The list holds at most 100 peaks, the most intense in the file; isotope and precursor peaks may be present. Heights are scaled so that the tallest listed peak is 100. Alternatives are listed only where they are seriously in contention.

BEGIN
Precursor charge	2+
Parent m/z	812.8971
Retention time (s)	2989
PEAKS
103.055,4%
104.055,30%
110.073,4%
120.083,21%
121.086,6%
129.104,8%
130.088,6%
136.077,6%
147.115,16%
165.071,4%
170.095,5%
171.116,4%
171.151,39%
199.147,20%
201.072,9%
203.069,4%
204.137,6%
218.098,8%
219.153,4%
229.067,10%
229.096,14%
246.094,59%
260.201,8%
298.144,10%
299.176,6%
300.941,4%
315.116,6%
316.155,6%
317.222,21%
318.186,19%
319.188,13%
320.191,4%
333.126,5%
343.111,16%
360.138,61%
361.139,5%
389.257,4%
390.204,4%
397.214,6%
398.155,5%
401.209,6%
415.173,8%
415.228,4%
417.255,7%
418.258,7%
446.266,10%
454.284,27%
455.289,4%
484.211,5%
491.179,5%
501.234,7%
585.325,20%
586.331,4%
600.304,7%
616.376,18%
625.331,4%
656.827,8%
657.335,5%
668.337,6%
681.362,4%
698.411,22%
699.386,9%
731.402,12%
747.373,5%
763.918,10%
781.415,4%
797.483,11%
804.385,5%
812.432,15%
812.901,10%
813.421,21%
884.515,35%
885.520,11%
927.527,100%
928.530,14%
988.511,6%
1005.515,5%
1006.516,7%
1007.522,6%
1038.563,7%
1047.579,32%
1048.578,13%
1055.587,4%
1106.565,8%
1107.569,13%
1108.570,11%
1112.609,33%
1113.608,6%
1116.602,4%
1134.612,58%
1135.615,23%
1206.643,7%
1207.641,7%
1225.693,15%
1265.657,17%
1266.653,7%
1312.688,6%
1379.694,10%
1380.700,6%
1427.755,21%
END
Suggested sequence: MNNMSYSVLMHGLK 99%
Modified residues: none; Molecular formula: C69H113N19O20S3; Calculated mass: 1623.7571 Da; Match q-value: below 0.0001; Order taken from the database: none
Fragment annotation: 360.14: b3; 246.09: b2; 1134.61: y10; 884.52: y8; 1047.58: y9; 104.06: imm(M); 454.28: y4; 1135.62: y10 iso1; 698.41: y6; 317.22: y3; 585.33: y5; 1265.66: y11; 147.12: y1; 343.11: b3-NH3; 229.10: int NN; 1048.58: y9 iso1; 885.52: y8 iso1; 797.48: y7; 812.90: parent^2; 1379.69: y12; 229.07: b2-NH3; 129.10: y1-H2O; 260.20: y2; 218.10: a2; 1266.65: y11 iso1; 315.12: int NMS-H2O; 136.08: imm(Y); 1380.70: y12 iso1; 130.09: y1-NH3; 491.18: b4; 361.14: b3 iso1; 333.13: int NMS; 747.37: y13^2; 804.39: parent-NH3^2; 455.29: y4 iso1; 586.33: y5 iso1; 1116.60: y10-H2O; 171.12: int GL; 110.07: imm(H)

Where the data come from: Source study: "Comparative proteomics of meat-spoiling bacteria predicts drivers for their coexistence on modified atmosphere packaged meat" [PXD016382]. Sample conditions: material: bacterial cells; medium: meat simulation medium; time: exponential growth phase. Proteolysis was carried out with trypsin. Fragmentation was carried out by HCD, with Q Exactive HF-X as the instrument.